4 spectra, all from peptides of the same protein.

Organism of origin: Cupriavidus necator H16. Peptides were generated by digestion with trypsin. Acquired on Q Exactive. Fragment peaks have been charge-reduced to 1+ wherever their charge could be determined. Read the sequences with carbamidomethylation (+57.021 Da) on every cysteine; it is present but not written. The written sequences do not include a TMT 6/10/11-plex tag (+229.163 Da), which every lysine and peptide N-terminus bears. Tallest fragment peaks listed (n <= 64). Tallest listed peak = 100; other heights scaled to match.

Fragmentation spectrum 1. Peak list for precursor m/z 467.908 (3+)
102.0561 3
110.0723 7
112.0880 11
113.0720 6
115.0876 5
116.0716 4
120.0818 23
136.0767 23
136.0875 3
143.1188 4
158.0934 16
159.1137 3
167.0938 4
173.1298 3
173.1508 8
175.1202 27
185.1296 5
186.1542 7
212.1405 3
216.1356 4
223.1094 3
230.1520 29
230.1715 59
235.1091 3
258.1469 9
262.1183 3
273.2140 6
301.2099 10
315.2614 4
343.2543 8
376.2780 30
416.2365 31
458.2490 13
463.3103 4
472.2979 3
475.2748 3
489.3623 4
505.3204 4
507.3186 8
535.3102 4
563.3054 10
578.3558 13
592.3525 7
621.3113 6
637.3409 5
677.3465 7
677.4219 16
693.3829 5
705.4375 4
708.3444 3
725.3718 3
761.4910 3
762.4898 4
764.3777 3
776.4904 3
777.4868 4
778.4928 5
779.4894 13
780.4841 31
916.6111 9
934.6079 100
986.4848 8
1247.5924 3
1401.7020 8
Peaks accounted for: 175.12: y1; 475.27: y4; 725.37: y6; 986.48: y8; 301.21: b1; 416.24: b2; 563.31: b3; 677.35: b4; 764.38: b5; 158.09: y1-17; 458.25: y4-17; 621.31: y5-17; 708.34: y6-17; 273.21: a1; 535.31: a3; 112.09: immonium R-17; 120.08: immonium F; 136.08: immonium Y; 230.17: tag ion
Peptide call: ADFNSYGSRR, 99%

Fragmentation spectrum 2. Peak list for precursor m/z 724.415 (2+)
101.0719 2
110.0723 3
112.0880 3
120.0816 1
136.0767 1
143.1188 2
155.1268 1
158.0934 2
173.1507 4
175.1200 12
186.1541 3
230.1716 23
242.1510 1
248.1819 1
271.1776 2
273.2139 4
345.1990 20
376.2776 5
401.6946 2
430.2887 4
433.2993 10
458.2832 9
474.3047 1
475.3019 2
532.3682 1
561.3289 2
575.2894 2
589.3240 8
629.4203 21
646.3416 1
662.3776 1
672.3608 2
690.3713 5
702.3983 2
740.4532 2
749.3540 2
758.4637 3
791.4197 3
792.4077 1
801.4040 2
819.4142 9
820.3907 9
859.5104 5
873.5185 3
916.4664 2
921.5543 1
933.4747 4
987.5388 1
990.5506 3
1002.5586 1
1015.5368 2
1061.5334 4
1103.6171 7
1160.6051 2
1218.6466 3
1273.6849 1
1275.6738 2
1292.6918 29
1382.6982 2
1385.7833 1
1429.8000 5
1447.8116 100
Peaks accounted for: 376.28: y1; 433.30: y2; 532.37: y3; 629.42: y4; 758.46: y5; 859.51: y6; 990.55: y7; 345.20: b1; 458.28: b2; 589.32: b3; 690.37: b4; 819.41: b5; 916.47: b6; 1015.54: b7; 740.45: y5-18; 672.36: b4-18; 801.40: b5-18; 430.29: a2; 561.33: a3; 662.38: a4; 791.42: a5; 987.54: a7; 230.17: tag ion
Peptide call: DLMTEPVGK, 99%

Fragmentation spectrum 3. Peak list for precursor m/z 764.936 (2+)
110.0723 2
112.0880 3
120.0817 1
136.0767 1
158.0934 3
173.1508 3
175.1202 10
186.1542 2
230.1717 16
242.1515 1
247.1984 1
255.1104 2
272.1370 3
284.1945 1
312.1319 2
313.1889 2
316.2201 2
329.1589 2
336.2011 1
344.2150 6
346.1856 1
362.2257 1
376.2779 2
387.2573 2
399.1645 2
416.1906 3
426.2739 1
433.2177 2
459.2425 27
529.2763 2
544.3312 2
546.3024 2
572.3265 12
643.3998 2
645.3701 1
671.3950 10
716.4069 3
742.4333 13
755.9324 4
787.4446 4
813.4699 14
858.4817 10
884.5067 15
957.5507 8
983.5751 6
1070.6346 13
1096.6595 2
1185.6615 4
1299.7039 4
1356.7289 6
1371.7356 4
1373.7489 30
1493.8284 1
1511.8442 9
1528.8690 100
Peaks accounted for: 175.12: y1; 346.19: y3; 433.22: y4; 546.30: y5; 645.37: y6; 716.41: y7; 787.44: y8; 858.48: y9; 957.55: y10; 1070.63: y11; 1185.66: y12; 344.22: b1; 459.24: b2; 572.33: b3; 671.40: b4; 742.43: b5; 813.47: b6; 884.51: b7; 983.58: b8; 1096.66: b9; 158.09: y1-17; 272.14: y2-17; 329.16: y3-17; 416.19: y4-17; 529.28: y5-17; 316.22: a1; 544.33: a3; 643.40: a4; 755.93: prec-18(2+); 1528.87: prec; 242.15: internal VAA; 313.19: internal VAAA; 112.09: immonium R-17; 230.17: tag ion
Peptide call: NDLVAAAVLSGNR, 99%

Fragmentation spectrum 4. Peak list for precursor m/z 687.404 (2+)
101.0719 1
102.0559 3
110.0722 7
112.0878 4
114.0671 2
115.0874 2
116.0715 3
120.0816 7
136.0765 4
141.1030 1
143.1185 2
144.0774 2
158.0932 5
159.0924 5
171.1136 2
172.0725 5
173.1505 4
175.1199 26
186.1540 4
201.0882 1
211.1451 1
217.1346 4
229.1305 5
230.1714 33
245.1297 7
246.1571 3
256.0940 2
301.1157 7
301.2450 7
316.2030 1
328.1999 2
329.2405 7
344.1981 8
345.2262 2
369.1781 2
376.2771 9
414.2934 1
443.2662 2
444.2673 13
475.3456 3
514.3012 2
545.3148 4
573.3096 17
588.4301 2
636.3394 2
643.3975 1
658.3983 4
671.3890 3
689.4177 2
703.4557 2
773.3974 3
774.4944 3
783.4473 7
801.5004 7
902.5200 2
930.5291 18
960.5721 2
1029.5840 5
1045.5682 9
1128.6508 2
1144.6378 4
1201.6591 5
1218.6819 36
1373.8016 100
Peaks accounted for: 175.12: y1; 246.16: y2; 345.23: y3; 801.50: y7; 1045.57: y9; 329.24: b1; 444.27: b2; 573.31: b3; 783.45: b5; 1029.58: b7; 1128.65: b8; 158.09: y1-17; 229.13: y2-17; 328.20: y3-17; 671.39: y6-17; 301.25: a1; 545.31: a3; 1373.80: prec; 344.20: internal PFV; 443.27: internal PFVV; 514.30: internal PFVVA; 102.06: immonium E; 112.09: immonium R-17; 120.08: immonium F; 230.17: tag ion
Peptide call: VDEIPFVVAR, 99%

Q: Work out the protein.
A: Aconitate hydratase (acnA, Q0K8F1).

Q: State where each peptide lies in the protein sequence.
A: VDEIPFVVAR (77-86), NDLVAAAVLSGNR (523-535), DLMTEPVGK (568-576), ADFNSYGSRR (703-712).

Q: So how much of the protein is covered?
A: 42 out of 901 residues (5%).